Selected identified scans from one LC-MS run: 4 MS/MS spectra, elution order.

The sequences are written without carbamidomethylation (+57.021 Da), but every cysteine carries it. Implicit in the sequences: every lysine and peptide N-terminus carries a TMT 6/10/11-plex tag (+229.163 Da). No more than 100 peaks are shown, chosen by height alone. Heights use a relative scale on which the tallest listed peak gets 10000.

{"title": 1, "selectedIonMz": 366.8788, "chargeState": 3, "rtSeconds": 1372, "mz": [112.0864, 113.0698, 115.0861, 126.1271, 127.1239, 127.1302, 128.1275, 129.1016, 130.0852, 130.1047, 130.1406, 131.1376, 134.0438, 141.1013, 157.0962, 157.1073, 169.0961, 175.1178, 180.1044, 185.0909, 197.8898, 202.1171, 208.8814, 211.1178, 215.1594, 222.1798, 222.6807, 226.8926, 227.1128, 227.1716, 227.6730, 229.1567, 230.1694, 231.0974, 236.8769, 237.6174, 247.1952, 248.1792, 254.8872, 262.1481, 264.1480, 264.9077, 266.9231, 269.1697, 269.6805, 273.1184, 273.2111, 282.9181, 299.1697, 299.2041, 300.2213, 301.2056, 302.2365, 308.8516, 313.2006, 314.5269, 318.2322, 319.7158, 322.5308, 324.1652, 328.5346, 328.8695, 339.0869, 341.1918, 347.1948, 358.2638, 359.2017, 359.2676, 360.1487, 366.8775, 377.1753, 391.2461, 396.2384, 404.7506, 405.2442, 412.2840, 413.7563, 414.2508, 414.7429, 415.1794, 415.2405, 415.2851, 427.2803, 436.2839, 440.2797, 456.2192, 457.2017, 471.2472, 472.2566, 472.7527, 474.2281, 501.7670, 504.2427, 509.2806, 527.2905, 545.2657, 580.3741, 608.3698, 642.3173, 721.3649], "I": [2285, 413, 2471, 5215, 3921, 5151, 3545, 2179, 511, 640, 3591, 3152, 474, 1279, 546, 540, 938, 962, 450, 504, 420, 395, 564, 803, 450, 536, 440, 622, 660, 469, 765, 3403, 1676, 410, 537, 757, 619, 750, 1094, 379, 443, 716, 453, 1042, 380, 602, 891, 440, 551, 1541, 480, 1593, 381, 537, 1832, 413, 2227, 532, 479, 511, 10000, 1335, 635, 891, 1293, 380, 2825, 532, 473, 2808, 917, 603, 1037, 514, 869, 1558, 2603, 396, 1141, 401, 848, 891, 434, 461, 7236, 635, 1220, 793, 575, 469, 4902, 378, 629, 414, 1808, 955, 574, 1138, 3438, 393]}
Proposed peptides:
* DARAPPSR, probability 0.85
Mass error: +0.1 ppm
Protein match: RING finger protein 225 (RNF225, M0QZC1)
Ion assignments: 175.1178 [y1], 262.1481 [y2], 359.2017 [y3], 180.1044 [y3²⁺], 527.2905 [y5], 264.1480 [y5²⁺], 157.1073 [y1-H2O], 341.1918 [y3-H2O], 509.2806 [y5-H2O], 366.8775 [precursor³⁺], 112.0864 [immonium R-NH3], 230.1694 [cleaved tag], 126.1271 [tag reporter], 127.1239 [tag reporter], 127.1302 [tag reporter], 128.1275 [tag reporter], 130.1406 [tag reporter], 131.1376 [tag reporter]

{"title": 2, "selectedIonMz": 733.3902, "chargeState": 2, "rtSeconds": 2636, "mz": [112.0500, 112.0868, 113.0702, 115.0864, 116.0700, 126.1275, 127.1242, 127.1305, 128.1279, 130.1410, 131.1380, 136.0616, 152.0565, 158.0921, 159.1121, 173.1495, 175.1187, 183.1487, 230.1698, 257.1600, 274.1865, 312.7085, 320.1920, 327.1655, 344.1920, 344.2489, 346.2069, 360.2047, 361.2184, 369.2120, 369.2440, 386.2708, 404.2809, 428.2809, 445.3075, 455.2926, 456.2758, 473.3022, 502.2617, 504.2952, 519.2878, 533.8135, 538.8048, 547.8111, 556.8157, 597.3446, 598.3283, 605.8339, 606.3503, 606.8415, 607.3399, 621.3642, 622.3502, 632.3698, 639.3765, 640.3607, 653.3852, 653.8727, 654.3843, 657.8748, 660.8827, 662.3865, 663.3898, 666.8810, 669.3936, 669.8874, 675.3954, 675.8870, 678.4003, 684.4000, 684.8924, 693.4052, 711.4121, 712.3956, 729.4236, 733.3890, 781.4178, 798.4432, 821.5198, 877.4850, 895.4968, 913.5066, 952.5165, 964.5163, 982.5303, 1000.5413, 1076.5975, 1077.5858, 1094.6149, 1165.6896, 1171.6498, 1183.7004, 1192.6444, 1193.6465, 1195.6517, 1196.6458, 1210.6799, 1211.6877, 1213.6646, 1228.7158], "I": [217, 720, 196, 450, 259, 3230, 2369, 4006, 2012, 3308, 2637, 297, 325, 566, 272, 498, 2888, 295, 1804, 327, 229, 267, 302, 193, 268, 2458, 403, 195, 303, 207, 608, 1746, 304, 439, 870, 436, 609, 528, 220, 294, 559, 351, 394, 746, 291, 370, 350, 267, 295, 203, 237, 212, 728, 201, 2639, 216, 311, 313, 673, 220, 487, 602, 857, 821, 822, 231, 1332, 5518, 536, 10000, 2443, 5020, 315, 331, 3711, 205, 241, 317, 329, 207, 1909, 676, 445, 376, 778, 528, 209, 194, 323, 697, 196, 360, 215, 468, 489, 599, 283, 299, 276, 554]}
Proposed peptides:
* RSPS(+79.97)PLGTSVR, probability 0.99
Mass error: +0.4 ppm
Protein match: Pleckstrin homology-like domain family B member 2 (PHLDB2, Q86SQ0)
Ion assignments: 175.1187 [y1], 274.1865 [y2], 361.2184 [y3], 519.2878 [y5], 632.3698 [y6], 729.4236 [y7], 386.2708 [b1], 473.3022 [b2], 158.0921 [y1-NH3], 257.1600 [y2-NH3], 344.1920 [y3-NH3], 502.2617 [y5-NH3], 711.4121 [y7-H2O], 712.3956 [y7-NH3], 798.4432 [y8-H3PO4], 895.4968 [y9-H3PO4], 982.5303 [y10-H3PO4], 455.2926 [b2-H2O], 456.2758 [b2-NH3], 639.3765 [b4-H3PO4], 504.2952 [b8-H3PO4²⁺], 1094.6149 [b9-H3PO4], 547.8111 [b9-H3PO4²⁺], 597.3446 [b10-H3PO4²⁺], 445.3075 [a2], 684.4000 [precursor-H3PO4²⁺], 733.3890 [precursor²⁺], 369.2120 [internal PLGT], 112.0868 [immonium R-NH3], 230.1698 [cleaved tag], 126.1275 [tag reporter], 127.1242 [tag reporter], 127.1305 [tag reporter], 128.1279 [tag reporter], 130.1410 [tag reporter], 131.1380 [tag reporter]

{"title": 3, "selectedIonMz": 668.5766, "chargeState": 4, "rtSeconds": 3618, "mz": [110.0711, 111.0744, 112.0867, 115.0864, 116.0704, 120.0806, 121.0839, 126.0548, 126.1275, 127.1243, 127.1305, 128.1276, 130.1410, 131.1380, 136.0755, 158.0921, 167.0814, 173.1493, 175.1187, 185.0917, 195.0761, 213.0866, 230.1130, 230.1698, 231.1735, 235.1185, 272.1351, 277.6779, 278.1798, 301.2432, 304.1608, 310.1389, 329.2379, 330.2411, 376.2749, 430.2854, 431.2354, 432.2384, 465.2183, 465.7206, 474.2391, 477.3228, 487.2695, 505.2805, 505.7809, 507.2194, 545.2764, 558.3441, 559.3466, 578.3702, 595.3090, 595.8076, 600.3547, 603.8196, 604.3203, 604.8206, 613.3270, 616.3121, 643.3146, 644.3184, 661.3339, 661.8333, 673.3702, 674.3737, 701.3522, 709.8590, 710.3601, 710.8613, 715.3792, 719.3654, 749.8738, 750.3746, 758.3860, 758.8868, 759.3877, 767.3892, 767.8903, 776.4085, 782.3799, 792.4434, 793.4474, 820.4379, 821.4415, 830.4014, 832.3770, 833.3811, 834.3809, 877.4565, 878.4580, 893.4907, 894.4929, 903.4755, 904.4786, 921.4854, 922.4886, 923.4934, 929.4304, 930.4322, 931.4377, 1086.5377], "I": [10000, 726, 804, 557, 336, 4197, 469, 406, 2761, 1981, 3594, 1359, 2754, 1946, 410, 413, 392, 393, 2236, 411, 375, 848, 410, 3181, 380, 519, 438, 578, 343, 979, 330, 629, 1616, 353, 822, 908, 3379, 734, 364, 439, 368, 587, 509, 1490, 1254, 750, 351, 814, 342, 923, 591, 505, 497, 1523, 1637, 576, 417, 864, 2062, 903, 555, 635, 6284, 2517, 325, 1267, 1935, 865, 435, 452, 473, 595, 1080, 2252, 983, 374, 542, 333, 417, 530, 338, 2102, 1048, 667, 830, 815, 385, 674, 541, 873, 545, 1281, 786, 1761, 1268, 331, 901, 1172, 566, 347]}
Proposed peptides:
* VTQDFTHPPDQS(+79.97)PLRPDAANR, probability 0.99
Mass error: +0.7 ppm
Protein match: TBC1 domain family member 2A (TBC1D2, Q9BYX2)
Ion assignments: 175.1187 [y1], 431.2354 [y4], 643.3146 [y6], 505.2805 [y9²⁺], 329.2379 [b1], 430.2854 [b2], 558.3441 [b3], 673.3702 [b4], 820.4379 [b5], 921.4854 [b6], 158.0921 [y1-NH3], 272.1351 [y2-NH3], 603.8196 [y11-H3PO4²⁺], 661.3339 [y12-H3PO4²⁺], 709.8590 [y13-H3PO4²⁺], 758.3860 [y14-H3PO4²⁺], 903.4755 [b6-H2O], 301.2432 [a1], 792.4434 [a5], 893.4907 [a6], 185.0917 [internal PD-CO], 213.0866 [internal PD], 230.1130 [internal TQ], 235.1185 [internal HP], 310.1389 [internal PPD], 110.0711 [immonium H], 112.0867 [immonium R-NH3], 120.0806 [immonium F], 230.1698 [cleaved tag], 126.1275 [tag reporter], 127.1243 [tag reporter], 127.1305 [tag reporter], 128.1276 [tag reporter], 130.1410 [tag reporter], 131.1380 [tag reporter], 111.0744 [immonium H 13C], 121.0839 [immonium F 13C], 231.1735 [cleaved tag 13C], 330.2411 [b1 13C], 432.2384 [y4 13C], 505.7809 [y9²⁺ 13C], 559.3466 [b3 13C], 604.3203 [y11-H3PO4²⁺ 13C], 604.8206 [y11-H3PO4²⁺ 13C2], 644.3184 [y6 13C], 661.8333 [y12-H3PO4²⁺ 13C], 674.3737 [b4 13C], 710.3601 [y13-H3PO4²⁺ 13C], 710.8613 [y13-H3PO4²⁺ 13C2], 793.4474 [a5 13C], 821.4415 [b5 13C], 894.4929 [a6 13C], 904.4786 [b6-H2O 13C], 922.4886 [b6 13C], 923.4934 [b6 13C2]

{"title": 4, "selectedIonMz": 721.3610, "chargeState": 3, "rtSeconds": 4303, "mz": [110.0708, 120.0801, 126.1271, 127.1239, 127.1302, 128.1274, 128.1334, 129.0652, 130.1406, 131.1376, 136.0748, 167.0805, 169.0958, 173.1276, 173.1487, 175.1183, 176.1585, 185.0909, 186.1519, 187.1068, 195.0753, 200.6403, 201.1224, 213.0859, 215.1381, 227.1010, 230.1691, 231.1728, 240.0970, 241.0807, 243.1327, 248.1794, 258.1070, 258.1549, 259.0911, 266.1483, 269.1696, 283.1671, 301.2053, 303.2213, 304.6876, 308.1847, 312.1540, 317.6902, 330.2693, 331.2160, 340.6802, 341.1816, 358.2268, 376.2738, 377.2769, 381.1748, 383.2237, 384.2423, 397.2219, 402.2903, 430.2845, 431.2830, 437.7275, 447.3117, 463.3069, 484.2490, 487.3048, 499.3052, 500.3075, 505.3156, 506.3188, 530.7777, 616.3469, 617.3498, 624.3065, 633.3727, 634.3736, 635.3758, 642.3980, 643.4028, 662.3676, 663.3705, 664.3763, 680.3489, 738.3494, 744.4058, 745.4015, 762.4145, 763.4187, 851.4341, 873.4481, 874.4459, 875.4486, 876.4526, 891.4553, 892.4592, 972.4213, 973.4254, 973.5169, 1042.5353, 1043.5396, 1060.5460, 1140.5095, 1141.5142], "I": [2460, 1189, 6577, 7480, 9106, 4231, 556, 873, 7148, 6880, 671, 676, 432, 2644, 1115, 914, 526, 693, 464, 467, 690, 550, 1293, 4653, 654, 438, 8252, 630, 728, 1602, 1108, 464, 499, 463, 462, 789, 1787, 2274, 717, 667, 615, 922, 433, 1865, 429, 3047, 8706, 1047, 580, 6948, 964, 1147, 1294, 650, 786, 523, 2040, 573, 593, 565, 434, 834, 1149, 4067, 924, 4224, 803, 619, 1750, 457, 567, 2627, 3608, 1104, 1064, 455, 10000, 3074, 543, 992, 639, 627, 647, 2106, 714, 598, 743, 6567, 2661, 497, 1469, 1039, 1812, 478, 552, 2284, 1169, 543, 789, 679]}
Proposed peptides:
* TVS(+79.97)YPDVSLEEQEK, probability 0.99
Mass error: +0.7 ppm
Protein match: Ski-like protein (SKIL, P12757)
Ion assignments: 376.2738 [y1], 505.3156 [y2], 633.3727 [y3], 762.4145 [y4], 891.4553 [y5], 331.2160 [b1], 430.2845 [b2], 972.4213 [b6], 487.3048 [y2-H2O], 616.3469 [y3-NH3], 308.1847 [y3-H2O²⁺], 744.4058 [y4-H2O], 873.4481 [y5-H2O], 499.3052 [b3-H3PO4], 662.3676 [b4-H3PO4], 874.4459 [b6-H3PO4], 973.5169 [b7-H3PO4], 1060.5460 [b8-H3PO4], 1140.5095 [b8-H2O], 303.2213 [a1], 402.2903 [a2], 169.0958 [internal VS-H2O], 173.1276 [internal SL-CO], 185.0909 [internal PD-CO], 187.1068 [internal VS], 201.1224 [internal SL], 213.0859 [internal PD], 215.1381 [internal LE-CO], 240.0970 [internal EQ-H2O], 241.0807 [internal EE-H2O], 243.1327 [internal LE], 258.1070 [internal EQ], 259.0911 [internal EE], 312.1540 [internal PDV], 136.0748 [immonium Y], 230.1691 [cleaved tag], 126.1271 [tag reporter], 127.1239 [tag reporter], 127.1302 [tag reporter], 128.1274 [tag reporter], 128.1334 [tag reporter], 130.1406 [tag reporter], 131.1376 [tag reporter], 231.1728 [cleaved tag 13C], 377.2769 [y1 13C], 500.3075 [b3-H3PO4 13C], 506.3188 [y2 13C], 617.3498 [y3-NH3 13C], 663.3705 [b4-H3PO4 13C], 664.3763 [b4-H3PO4 13C2], 763.4187 [y4 13C], 875.4486 [b6-H3PO4 13C], 876.4526 [b6-H3PO4 13C2], 892.4592 [y5 13C], 973.4254 [b6 13C], 1141.5142 [b8-H2O 13C]

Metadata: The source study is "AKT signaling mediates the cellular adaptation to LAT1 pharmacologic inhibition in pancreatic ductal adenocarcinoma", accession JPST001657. Organism(s): Homo sapiens. Enzymatic digestion was performed using trypsin. Measured on Q Exactive.